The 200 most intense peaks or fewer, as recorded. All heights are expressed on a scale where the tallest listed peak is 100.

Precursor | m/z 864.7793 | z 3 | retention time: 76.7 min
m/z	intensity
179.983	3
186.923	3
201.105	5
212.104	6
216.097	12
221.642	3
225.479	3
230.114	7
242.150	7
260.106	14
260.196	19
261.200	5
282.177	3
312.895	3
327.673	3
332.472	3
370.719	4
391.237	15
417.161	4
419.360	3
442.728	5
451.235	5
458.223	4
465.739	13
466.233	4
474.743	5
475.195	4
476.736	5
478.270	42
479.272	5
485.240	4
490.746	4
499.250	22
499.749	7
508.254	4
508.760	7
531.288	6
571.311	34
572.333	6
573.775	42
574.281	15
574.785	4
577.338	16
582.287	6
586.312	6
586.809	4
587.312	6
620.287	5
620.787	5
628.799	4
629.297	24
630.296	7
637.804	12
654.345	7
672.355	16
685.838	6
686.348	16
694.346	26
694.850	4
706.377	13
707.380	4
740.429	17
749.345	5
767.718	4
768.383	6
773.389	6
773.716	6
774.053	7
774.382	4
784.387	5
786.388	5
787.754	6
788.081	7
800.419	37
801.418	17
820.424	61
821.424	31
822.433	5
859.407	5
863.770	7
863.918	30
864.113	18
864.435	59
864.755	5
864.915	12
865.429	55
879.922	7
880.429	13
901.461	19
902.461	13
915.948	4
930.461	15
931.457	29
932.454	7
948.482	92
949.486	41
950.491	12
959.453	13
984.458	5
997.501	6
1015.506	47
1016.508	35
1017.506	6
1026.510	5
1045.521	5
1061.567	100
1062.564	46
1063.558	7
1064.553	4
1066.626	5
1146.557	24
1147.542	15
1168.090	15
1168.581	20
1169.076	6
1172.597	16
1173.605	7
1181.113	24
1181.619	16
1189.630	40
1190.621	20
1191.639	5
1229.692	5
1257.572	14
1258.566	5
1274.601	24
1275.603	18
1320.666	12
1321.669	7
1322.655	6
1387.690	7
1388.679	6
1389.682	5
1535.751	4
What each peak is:
1061.567 y9+
948.482 y8+
820.424 y7+
1062.564 y9+ isotope
478.270 y4+
949.486 y8+ isotope
1189.630 y10+
821.424 y7+ isotope
931.457 y8-NH3+
1168.581 y20++ isotope
260.196 y2+
577.338 y5+
1172.597 y10-NH3+
930.461 y8-H2O+
391.237 y3+
1168.090 y20++
260.106 internal MQ
706.377 y6+
465.739 y8-H2O++
950.491 y8+ 2nd isotope
216.097 internal TN
1320.666 y11+
1173.605 y10-NH3+ isotope
932.454 y8-NH3+ isotope
1321.669 y11+ isotope
230.114 internal TQ
242.150 internal QL
531.288 y9++
1169.076 y20++ 2nd isotope
212.104 internal TQ-H2O
586.312 b5+
768.383 y13++
479.272 y4+ isotope
822.433 y7+ 2nd isotope
474.743 y8++
261.200 y2+ isotope
458.223 internal KAEE
466.233 y8-NH3++
1535.751 y13+
475.195 internal QTNM
707.380 y6+ isotope
Best candidate: EKKAEELTQTNMQLQNEVSMLK [very likely, 90%]
Modified residues: none; Formula: C108H186N30O39S2; Backbone bonds with an ion: 13 of 21; Protein: Cyclic AMP-responsive element-binding protein 5 (CREB5, Q02930); Protein positions: 404-425; Protein's organism: Homo sapiens; Order not fixed by the main ion series: E1-K2, K3-E5, E6-Q9, T10-N11, L21-K22

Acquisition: Sample: Homo sapiens. Sample details: strain: U2OS; extract: His10-SUMO-2 conjugate purification (denaturing). The data were collected using HCD fragmentation.